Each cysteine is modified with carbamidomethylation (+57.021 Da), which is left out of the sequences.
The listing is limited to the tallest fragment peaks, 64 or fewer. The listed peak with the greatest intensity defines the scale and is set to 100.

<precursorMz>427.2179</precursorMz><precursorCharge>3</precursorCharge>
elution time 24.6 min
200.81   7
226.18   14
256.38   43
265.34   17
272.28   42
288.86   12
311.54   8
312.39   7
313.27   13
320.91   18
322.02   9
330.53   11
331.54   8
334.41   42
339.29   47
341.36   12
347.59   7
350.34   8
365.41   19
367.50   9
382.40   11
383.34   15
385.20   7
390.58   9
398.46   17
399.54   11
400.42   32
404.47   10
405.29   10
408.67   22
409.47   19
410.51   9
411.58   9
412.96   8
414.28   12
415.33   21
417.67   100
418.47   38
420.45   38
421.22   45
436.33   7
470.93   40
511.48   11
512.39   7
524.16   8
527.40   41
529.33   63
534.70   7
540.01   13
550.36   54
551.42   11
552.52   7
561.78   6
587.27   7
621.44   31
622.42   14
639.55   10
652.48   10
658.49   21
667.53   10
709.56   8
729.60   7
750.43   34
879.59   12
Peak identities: y2 272.28, y3 400.42, y3++ 200.81, y4 529.33, y4++ 265.34, y5 658.49, y6 729.60, y6++ 365.41, y8++ 470.93, y9++ 527.40, y10+++ 390.58, y3-H2O 382.40, y3-NH3 383.34, y5-H2O++ 320.91, b7-H2O++ 367.50, precursor-H2O+++ 421.22
Peptide candidates:
- (-17.03)-QDLPNAEEKPR 0.90
Mods: cyclisation to pyroglutamate on the N-terminus
Calculated monoisotopic mass: 1278.6204 Da
Precursor error: +8.9 ppm
Stretches of unproven order: P4-N5, P10-R11

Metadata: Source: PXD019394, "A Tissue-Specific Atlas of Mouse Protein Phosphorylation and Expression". The sample is from Mus musculus. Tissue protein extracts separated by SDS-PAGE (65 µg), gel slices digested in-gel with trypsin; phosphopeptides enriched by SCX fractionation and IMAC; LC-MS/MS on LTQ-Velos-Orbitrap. Conditions of this sample: run type: fraction series; material: brain; extract: whole proteome, in-gel tryptic digest; fraction: 5. The sample was digested using trypsin. Fragmentation mode: CID. The fragment scans are low resolution (about ±0.5 m/z).